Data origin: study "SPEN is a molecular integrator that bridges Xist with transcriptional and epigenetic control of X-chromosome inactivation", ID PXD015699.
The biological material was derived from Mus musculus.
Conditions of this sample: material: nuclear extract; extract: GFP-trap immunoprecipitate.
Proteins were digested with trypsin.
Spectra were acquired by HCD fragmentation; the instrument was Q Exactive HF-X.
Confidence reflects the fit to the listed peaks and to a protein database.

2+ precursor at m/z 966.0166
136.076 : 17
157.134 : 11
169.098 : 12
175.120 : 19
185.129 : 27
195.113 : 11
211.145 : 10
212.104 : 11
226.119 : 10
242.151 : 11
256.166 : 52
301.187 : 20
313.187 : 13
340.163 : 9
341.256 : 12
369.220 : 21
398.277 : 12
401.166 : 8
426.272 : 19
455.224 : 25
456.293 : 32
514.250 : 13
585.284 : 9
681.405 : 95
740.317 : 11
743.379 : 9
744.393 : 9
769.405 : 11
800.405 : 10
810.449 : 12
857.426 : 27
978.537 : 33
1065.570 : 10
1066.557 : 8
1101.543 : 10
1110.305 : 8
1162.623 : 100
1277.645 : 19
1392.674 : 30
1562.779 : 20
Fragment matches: y1 +R at 175.120, y4 +PAL at 456.293, y7 +PGA at 681.405, y8 +E at 810.449, y10 +PA at 978.537, y11 +S at 1065.570, y12 +P at 1162.623, y13 +D at 1277.645, y14 +D at 1392.674, y16 +GL at 1562.779, b2 +LA at 185.129, b3 +A at 256.166, b5 +LG at 426.272, b8 +LDD at 769.405, a2 at 157.134, a5 at 398.277, int(PA) at 169.098, int(PGA) at 226.119, int(ALG) at 242.151, int(AALG) at 313.187, int(GLDD) at 401.166
Peptide candidates:
1. LAALGLDDPSPAEPGAPALR (confidence 99%)
Error: +1.4 ppm
Share of listed intensity explained: 69%
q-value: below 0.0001
Neutral mass: 1930.019 Da
Order not shown by the fragments: L1-A2, P11-A12, P14-A16, P17-L19